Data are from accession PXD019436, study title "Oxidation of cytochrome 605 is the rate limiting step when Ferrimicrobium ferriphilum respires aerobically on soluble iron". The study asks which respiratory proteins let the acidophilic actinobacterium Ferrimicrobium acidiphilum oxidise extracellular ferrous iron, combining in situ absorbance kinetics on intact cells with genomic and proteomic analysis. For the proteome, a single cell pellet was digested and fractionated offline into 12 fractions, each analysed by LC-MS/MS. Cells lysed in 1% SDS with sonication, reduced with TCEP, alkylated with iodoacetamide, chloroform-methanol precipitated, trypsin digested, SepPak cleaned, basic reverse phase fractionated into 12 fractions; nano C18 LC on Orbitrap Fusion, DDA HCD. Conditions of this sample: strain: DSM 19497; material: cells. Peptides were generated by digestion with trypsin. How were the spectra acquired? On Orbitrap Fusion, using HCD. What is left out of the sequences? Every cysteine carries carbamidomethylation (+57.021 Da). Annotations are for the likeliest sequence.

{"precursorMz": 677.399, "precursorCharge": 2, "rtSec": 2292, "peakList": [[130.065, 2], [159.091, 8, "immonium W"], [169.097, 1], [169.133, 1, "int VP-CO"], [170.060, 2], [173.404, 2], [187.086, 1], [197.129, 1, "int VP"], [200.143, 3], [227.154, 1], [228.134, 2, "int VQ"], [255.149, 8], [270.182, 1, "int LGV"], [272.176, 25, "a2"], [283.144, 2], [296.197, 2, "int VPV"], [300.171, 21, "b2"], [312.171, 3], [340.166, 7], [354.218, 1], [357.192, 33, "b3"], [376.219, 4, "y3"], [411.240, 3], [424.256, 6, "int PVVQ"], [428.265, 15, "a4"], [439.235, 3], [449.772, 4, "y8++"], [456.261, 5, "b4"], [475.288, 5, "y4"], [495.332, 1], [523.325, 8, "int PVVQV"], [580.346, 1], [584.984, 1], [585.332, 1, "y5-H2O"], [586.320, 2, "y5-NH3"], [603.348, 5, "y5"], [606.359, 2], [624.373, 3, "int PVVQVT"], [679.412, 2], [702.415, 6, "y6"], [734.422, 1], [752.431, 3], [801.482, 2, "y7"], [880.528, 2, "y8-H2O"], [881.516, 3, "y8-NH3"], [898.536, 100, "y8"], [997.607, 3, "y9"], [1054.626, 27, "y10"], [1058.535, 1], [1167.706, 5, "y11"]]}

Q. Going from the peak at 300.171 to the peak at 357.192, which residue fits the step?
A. They sit 57.021 apart, and that matches glycine (G) (residue mass 57.021).

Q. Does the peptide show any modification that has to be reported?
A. None to report.

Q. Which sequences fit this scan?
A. WLGVPVVQVTQK, confident, 99%